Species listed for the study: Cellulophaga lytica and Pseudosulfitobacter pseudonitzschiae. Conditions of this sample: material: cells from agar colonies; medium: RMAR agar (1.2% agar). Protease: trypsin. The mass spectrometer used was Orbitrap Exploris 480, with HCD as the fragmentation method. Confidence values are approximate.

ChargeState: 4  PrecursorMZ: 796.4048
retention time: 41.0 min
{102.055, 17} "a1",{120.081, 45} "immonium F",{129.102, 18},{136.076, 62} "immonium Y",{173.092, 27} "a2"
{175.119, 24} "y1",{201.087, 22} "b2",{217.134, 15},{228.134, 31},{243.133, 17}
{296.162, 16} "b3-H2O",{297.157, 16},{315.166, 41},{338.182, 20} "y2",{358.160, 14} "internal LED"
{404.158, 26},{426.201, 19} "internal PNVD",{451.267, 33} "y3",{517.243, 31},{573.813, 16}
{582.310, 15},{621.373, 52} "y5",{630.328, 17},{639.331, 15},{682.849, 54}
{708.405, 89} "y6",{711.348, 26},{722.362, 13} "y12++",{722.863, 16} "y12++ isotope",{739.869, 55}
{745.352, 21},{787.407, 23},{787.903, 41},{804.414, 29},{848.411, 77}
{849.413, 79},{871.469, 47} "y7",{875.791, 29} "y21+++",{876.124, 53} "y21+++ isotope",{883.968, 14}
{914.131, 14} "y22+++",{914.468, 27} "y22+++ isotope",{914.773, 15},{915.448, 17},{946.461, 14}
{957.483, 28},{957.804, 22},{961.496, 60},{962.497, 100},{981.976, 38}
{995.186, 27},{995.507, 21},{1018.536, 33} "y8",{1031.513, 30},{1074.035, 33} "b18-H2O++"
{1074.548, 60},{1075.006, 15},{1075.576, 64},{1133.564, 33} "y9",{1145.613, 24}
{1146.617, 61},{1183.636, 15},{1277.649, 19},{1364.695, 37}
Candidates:
1) EALEDPYFVDRKLYPNVDFYSGIIYR | fairly confident
Calculated mass: 3181.5761 Da | Error: +4.4 ppm | Share of listed intensity explained: 36% | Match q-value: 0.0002 | Protein: Citrate synthase (Celly_2176, F0RF22) | Position in protein: 346-371